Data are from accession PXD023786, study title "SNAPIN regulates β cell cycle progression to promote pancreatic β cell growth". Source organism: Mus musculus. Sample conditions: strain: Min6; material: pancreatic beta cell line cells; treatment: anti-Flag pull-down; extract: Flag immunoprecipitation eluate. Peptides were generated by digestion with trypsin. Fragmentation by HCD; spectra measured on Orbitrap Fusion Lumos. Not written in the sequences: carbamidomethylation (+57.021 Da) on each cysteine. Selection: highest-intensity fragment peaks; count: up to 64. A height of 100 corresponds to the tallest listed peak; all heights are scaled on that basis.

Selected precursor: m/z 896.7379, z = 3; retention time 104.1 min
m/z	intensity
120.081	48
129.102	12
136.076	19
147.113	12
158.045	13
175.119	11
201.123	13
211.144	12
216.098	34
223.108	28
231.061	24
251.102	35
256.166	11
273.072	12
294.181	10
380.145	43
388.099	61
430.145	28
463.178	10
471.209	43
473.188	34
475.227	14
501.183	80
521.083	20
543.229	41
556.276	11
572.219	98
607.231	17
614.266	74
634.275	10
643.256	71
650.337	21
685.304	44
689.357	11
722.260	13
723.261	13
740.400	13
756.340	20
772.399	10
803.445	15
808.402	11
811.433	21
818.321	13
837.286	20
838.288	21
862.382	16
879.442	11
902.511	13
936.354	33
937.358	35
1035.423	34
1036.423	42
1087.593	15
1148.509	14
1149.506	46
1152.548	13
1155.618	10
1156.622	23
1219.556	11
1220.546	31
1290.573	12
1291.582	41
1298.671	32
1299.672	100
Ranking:
- TNVYDHEHFFDDDLQAAIDFFK at M+1, likely
- TNVYDHEHFFDDDLQ[Deamidated]AAIDFFK, unlikely
Deamidation and a 13C precursor both add about 1 Da.
Precursor neutral mass: 2687.192 Da (M+1 peak)
Matched peaks for the leading candidate: immonium F = 120.081 | y1-H2O+ = 129.102 | immonium Y = 136.076 | y1+ = 147.113 | b2+ = 216.098 | y2+ = 294.181 | y4+ = 556.276 | y6+ = 740.400 | y7+ = 811.433 | b13++ = 818.321